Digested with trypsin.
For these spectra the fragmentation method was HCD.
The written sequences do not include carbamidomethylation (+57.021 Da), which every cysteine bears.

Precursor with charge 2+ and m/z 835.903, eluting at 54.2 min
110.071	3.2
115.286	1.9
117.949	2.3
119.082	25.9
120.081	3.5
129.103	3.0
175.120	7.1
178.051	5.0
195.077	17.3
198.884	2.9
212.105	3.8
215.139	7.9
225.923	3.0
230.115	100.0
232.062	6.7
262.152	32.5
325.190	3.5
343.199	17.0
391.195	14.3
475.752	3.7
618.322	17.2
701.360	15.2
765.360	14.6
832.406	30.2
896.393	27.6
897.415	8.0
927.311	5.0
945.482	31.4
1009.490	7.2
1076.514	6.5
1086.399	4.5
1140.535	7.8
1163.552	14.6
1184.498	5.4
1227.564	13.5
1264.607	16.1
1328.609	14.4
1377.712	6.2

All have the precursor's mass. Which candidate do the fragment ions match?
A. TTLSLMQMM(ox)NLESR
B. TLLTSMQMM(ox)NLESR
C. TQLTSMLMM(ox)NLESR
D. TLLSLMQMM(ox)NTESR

C, namely TQLTSMLMM(ox)NLESR.

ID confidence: fairly confident, 95%
Ion assignments: {"y(1)": 175.120, "y(2)": 262.152, "y(3)": 391.195, "y(5)": 618.322, "y(6)": 765.360, "y(7)": 896.393, "y(8)": 1009.490, "y(9)": 1140.535, "y(10)": 1227.564, "y(11)": 1328.609, "b(2)": 230.115, "b(3)": 343.199, "y(6)-CH4SO": 701.360, "y(7)-CH4SO": 832.406, "y(8)-CH4SO": 945.482, "y(11)-CH4SO": 1264.607, "b(2)-H2O": 212.105, "b(3)-H2O": 325.190, "int LT": 215.139}